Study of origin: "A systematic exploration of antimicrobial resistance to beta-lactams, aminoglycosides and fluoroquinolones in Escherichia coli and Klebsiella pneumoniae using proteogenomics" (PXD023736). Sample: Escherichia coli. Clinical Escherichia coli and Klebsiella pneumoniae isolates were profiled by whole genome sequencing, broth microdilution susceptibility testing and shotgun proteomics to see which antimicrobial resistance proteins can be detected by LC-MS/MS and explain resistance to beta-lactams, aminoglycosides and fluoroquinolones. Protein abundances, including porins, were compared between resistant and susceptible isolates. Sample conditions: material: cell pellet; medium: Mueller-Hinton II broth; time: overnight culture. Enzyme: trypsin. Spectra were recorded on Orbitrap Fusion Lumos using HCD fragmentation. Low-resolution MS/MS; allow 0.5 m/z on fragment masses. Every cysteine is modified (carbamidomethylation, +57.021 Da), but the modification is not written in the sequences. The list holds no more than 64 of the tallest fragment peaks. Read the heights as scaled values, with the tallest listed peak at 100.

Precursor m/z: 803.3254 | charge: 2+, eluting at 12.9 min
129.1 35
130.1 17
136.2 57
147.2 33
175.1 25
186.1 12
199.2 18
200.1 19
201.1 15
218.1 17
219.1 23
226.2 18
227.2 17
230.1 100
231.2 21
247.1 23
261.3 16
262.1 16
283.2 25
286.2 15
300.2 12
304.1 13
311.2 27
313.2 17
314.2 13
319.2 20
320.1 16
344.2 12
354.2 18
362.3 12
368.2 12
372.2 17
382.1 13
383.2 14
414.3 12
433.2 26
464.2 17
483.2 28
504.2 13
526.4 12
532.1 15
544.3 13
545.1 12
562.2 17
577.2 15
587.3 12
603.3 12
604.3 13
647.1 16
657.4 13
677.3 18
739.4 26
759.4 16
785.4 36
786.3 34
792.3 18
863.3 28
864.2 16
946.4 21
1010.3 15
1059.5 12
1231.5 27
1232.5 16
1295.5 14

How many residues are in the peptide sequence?
A total of 14 residues.

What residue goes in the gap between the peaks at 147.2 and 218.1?
Taking the difference yields 70.9, in agreement with alanine (A), residue mass 71.0.

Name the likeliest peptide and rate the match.
- YM(ox)GDIM(ox)ADDENTAK: 0.99

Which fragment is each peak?
y1 = 147.2, y2 = 218.1, y3 = 319.2, y4 = 433.2, y5 = 562.2, y6 = 677.3, y7 = 792.3, y8 = 863.3, y9 = 1010.3, y12 = 1295.5, b2 = 311.2, b3 = 368.2, b4 = 483.2, y1-H2O = 129.1, y2-H2O = 200.1, y8 13C = 864.2

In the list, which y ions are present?
y1, y2, y3, y4, y5, y6, y7, y8, y9 and y12.